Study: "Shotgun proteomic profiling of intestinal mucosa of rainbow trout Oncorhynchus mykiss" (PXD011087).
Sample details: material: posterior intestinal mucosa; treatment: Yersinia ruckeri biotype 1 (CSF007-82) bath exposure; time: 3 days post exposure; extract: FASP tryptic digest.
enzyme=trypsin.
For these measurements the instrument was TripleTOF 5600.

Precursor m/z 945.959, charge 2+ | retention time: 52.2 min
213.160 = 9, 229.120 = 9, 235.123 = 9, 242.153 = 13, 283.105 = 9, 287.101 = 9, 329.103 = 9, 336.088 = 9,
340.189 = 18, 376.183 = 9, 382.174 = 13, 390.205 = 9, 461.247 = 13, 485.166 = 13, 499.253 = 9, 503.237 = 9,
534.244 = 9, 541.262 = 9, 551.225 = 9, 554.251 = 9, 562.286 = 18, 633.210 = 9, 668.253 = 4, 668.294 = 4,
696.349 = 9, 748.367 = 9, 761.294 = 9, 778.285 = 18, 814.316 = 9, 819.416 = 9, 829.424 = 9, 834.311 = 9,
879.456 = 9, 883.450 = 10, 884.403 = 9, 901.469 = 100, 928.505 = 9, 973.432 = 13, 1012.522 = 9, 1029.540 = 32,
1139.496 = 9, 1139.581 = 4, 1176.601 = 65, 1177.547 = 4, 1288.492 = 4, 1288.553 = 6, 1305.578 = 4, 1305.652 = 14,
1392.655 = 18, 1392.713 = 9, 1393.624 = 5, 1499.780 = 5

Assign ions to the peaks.
y_4: 390.205
y_5 +A: 461.247
y_6 +T: 562.286
y_9 +PEL: 901.469
y_10 +Q: 1029.540
y_11 +F: 1176.601
y_12 +E: 1305.652
y_13 +S: 1392.655
b_2 +VI: 213.160
b_5 +GND: 499.253
y_9-H2O: 883.450
y_10-NH3: 1012.522
b_9-NH3: 973.432
int(GND): 287.101
int(PEL): 340.189

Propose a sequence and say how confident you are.
VIGNDSEFQPELTAAGSR
Probability: 99%

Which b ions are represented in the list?
b2 and b5.

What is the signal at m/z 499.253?
m/z 499.253 is labelled b_5, which refers to the first 5 residues (VIGND), charge 1+.

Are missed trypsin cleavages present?
The peptide contains none.

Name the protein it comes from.
Thioredoxin like 1 (A0A8C7W0D5), residues 6 to 23 (not unique: other genes encoding it, 2).